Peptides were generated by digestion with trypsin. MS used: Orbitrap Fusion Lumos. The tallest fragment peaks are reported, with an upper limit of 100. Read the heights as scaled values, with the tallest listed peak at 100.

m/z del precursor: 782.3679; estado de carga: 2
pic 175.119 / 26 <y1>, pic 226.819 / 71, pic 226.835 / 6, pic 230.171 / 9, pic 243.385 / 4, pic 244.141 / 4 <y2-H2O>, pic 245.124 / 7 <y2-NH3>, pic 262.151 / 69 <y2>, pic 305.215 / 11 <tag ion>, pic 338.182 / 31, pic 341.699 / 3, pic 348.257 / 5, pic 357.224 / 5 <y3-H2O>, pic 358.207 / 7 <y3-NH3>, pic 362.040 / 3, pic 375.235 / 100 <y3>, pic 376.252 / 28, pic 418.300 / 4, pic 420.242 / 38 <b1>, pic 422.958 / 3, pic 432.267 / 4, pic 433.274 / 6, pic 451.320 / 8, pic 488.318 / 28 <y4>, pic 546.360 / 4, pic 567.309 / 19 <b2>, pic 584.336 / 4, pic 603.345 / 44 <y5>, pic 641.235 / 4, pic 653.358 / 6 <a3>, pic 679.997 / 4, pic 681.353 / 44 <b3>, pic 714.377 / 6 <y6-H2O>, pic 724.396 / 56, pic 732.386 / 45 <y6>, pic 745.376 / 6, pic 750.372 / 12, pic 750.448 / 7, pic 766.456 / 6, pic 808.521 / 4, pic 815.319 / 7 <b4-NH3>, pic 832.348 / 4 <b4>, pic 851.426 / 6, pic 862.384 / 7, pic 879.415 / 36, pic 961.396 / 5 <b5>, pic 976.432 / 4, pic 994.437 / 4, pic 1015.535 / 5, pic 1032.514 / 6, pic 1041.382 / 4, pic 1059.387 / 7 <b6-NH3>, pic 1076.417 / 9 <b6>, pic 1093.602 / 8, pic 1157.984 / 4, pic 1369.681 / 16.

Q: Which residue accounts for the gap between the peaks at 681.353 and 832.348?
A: The spacing comes out at 150.995. That corresponds to cysteine (C) with trioxidation, residue mass 150.994.

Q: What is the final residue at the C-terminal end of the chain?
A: Residue: arginine (R).

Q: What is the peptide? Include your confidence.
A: (tmtpro)-DFNC(triox)EDIISR
Reliability: 0.90